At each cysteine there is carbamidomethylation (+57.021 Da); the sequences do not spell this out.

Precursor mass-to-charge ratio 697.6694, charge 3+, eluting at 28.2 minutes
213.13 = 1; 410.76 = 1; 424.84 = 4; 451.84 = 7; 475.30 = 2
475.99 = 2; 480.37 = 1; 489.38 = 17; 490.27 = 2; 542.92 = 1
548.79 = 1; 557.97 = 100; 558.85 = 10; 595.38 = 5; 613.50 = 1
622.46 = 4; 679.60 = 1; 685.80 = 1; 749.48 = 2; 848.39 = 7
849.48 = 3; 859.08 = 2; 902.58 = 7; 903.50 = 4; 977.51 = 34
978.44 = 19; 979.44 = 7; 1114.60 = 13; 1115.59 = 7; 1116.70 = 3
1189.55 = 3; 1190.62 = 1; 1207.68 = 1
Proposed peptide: YHVFSDVEPDPSTEIVEK
P(correct): 90%
Modifications: none; Formula: C94H139N21O33; Calculated mass: 2089.9844 Da; Intensity explained: 86%; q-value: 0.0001; Precursor neutral mass: 2089.986 Da; Order not shown by the fragments: Y1-D6, P9-D10, P11-K18
Explained peaks: 424.84 b_7^2; 451.84 y_8^2; 489.38 b_8^2; 557.97 y_10^2; 595.38 b_10^2; 622.46 y_11^2; 749.48 b_6; 848.39 b_7; 849.48 b_7 iso1; 902.58 y_8; 903.50 y_8 iso1; 977.51 b_8; 978.44 b_8 iso1; 1114.60 y_10; 1115.59 y_10 iso1; 1189.55 b_10; 1190.62 b_10 iso1

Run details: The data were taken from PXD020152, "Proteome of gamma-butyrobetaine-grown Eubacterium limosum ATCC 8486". The sample was sourced from Eubacterium limosum. The sample: strain: ATCC 8486; genome: CP019962.1; material: cells; treatment: gamma-butyrobetaine as growth substrate; dose: 50 mM; medium: defined anaerobic low salt medium. Digestion enzyme: trypsin. Acquired on Orbitrap Fusion. MS2 resolution: low (0.5 m/z tolerance).